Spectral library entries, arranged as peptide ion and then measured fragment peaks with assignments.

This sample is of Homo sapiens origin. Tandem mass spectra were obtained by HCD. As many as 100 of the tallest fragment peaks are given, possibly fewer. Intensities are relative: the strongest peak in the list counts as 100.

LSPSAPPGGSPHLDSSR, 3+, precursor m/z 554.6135
m/z: 101.071; h: 3
m/z: 102.055; h: 4
m/z: 110.071; h: 7; label: Imm-H
m/z: 120.081; h: 11
m/z: 125.108; h: 1
m/z: 129.066; h: 1
m/z: 129.102; h: 12
m/z: 130.065; h: 1
m/z: 130.086; h: 3
m/z: 133.043; h: 1
m/z: 136.076; h: 5
m/z: 138.055; h: 1
m/z: 141.102; h: 5; label: int(AP-CO)
m/z: 143.118; h: 1
m/z: 147.113; h: 5
m/z: 157.097; h: 11; label: int(SP-CO)
m/z: 159.076; h: 1; label: int(SA)
m/z: 159.113; h: 1
m/z: 167.082; h: 11; label: int(SP-H2O)
m/z: 169.098; h: 5; label: int(AP)
m/z: 173.129; h: 12; label: a2
m/z: 175.106; h: 1
m/z: 175.120; h: 6; label: y1
m/z: 185.092; h: 11; label: int(SP)
m/z: 185.166; h: 1
m/z: 193.097; h: 1
m/z: 195.076; h: 1
m/z: 201.124; h: 7; label: b2
m/z: 210.123; h: 3
m/z: 212.103; h: 1; label: int(PGG)
m/z: 213.086; h: 1
m/z: 215.138; h: 1
m/z: 228.134; h: 1
m/z: 238.119; h: 13; label: int(PSA-H2O)
m/z: 240.097; h: 4
m/z: 254.114; h: 1
m/z: 256.129; h: 9; label: int(PSA)
m/z: 270.123; h: 1
m/z: 276.166; h: 1
m/z: 299.135; h: 1; label: int(PGGS)
m/z: 325.149; h: 2
m/z: 343.161; h: 1; label: int(SPSA)
m/z: 349.184; h: 7; label: y3
m/z: 353.179; h: 1; label: int(PSAP)
m/z: 357.680; h: 1; label: y6++
m/z: 370.513; h: 1
m/z: 396.187; h: 1; label: int(PPGGS)
m/z: 400.772; h: 10
m/z: 402.867; h: 23
m/z: 406.204; h: 4; label: y7++
m/z: 416.738; h: 1
m/z: 460.253; h: 1
m/z: 464.212; h: 3; label: y4
m/z: 481.900; h: 1
m/z: 487.908; h: 23; label: y15+++
m/z: 490.253; h: 4
m/z: 494.261; h: 1
m/z: 506.738; h: 3; label: y10++
m/z: 507.246; h: 3
m/z: 533.298; h: 2
m/z: 545.296; h: 1
m/z: 545.789; h: 4
m/z: 546.275; h: 3; label: y11-H2O++
m/z: 549.954; h: 1
m/z: 559.320; h: 1
m/z: 560.258; h: 1; label: y5-NH3
m/z: 577.292; h: 5; label: y5
m/z: 594.796; h: 5; label: y12-H2O++
m/z: 603.797; h: 100; label: y12++
m/z: 609.329; h: 1
m/z: 617.273; h: 3
m/z: 620.275; h: 1
m/z: 639.318; h: 6; label: y13++
m/z: 639.812; h: 4
m/z: 648.332; h: 1; label: b14-H2O++
m/z: 649.334; h: 1
m/z: 682.829; h: 2; label: y14++
m/z: 688.321; h: 1
m/z: 712.392; h: 6
m/z: 714.345; h: 1; label: y6
m/z: 722.390; h: 3
m/z: 731.354; h: 3; label: y15++
m/z: 792.389; h: 5
m/z: 793.375; h: 4
m/z: 811.406; h: 6; label: y7
m/z: 833.395; h: 3
m/z: 850.450; h: 1
m/z: 858.404; h: 3
m/z: 882.436; h: 4
m/z: 900.852; h: 1
m/z: 955.440; h: 1
m/z: 979.510; h: 6
m/z: 980.501; h: 3
m/z: 1012.468; h: 4; label: y10
m/z: 1109.533; h: 14; label: y11
m/z: 1206.573; h: 1; label: y12
Chance of being right: 0.99